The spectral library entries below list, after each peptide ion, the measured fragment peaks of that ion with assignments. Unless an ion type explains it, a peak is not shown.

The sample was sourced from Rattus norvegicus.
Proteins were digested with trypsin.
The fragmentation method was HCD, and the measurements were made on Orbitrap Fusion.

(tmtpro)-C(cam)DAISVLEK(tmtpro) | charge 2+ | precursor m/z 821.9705
<peaks>
305.2142 (29) "cleaved tag"
437.2497 (11) "a1+"
451.3196 (60) "y1+"
465.2448 (19) "b1+"
562.3521 (6) "y2-H2O+"
580.2718 (100) "b2+"
580.3621 (32) "y2+"
623.3140 (14) "a3+"
651.3088 (73) "b3+"
693.4465 (41) "y3+"
736.3978 (15) "a4+"
764.3931 (55) "b4+"
792.5148 (12) "y4+"
833.4149 (31) "b5-H2O+"
851.4257 (36) "b5+"
879.5472 (24) "y5+"
922.4977 (5) "a6+"
932.4828 (30) "b6-H2O+"
950.4932 (17) "b6+"
992.6311 (4) "y6+"
1063.5774 (14) "b7+"
1063.6687 (6) "y7+"
1178.6918 (3) "y8+"
1192.6183 (9) "b8+"
</peaks>
Chance of being right: 99%